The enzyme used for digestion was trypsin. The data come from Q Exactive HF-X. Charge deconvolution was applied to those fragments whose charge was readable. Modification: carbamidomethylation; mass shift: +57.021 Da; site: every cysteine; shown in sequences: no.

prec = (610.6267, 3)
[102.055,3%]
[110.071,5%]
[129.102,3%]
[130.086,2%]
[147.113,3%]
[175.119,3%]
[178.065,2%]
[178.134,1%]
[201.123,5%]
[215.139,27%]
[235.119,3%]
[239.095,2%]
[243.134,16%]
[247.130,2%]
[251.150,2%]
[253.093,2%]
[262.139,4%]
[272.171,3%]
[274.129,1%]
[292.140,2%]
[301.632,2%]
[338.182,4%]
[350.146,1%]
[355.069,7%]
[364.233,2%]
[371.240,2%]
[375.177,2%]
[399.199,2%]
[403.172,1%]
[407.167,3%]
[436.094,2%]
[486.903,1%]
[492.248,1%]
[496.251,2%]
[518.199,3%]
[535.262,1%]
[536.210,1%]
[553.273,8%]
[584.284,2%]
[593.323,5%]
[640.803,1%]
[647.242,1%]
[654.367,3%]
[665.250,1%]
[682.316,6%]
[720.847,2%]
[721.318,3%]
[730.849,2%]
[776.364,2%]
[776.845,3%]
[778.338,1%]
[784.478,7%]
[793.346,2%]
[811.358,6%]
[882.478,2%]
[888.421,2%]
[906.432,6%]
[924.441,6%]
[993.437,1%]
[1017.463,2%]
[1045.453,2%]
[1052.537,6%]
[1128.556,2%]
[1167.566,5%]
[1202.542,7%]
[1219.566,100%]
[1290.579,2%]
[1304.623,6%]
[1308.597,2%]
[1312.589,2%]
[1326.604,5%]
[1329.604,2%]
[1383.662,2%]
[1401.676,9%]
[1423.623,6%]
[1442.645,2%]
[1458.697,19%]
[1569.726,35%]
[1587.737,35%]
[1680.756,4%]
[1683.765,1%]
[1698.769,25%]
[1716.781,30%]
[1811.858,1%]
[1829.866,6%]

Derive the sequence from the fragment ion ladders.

The 3+ precursor at m/z 610.6267 corresponds to a neutral mass of 1828.858 Da.

y series | from C-terminus | start H2O + H+ (19.018):
y1 147.113: +128.095 = K
y2 262.139: +115.026 = D
y3 399.199: +137.060 = H
y4 496.251: +97.052 = P
y5 553.273: +57.022 = G
y6 682.316: +129.043 = E
y7 811.358: +129.042 = E
y8 924.441: +113.083 = L/I
y9 1052.537: +128.096 = K
y10 1167.566: +115.029 = D
y11 1304.623: +137.057 = H
y12 1401.676: +97.053 = P
y13 1458.697: +57.021 = G
y14 1587.737: +129.040 = E
y15 1716.781: +129.044 = E
Taking the last y ion from MH+ leaves 113.08 = L/I

From a start of one proton (1.007), the b ions read from the N-terminal end:
b2 243.134: +242.127 = a gap (could be E + L/I, or K + N, in either order)
b? 778.338: +535.204 = a gap of unknown composition
b? 906.432: +128.094 = K
b? 1683.765: +777.333 = a gap of unknown composition
Last b ion to whole peptide (MH+, less water): 128.09 = K

The peptide assignment is LEEGPHDKLEEGPHDK, for which the calculated mass is 1828.859 Da. Telling L from I takes more than these masses.

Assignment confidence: 0.99
Fragment ions: {"imm. E": 102.055, "imm. H": 110.071, "y1-H2O": 129.102, "y1-NH3": 130.086, "y1": 147.113, "a2": 215.139, "int(PH)": 235.119, "b2": 243.134, "int(HD)": 253.093, "y2": 262.139, "int(GPH)": 292.140, "int(PHD)": 350.146, "y3": 399.199, "int(GPHD)": 407.167, "y13(3+)": 486.903, "y4": 496.251, "y5-H2O": 535.262, "y5": 553.273, "y10(2+)": 584.284, "y6": 682.316, "y13-H2O(2+)": 720.847, "b14-NH3(2+)": 776.364, "b7": 778.338, "y7-H2O": 793.346, "y7": 811.358, "b8-H2O": 888.421, "b8": 906.432, "y8": 924.441, "y9": 1052.537, "y10": 1167.566, "y11": 1304.623, "y12-H2O": 1383.662, "y12": 1401.676, "y13": 1458.697, "y14-H2O": 1569.726, "y14": 1587.737, "b15": 1683.765, "y15-H2O": 1698.769, "y15": 1716.781, "precursor": 1829.866}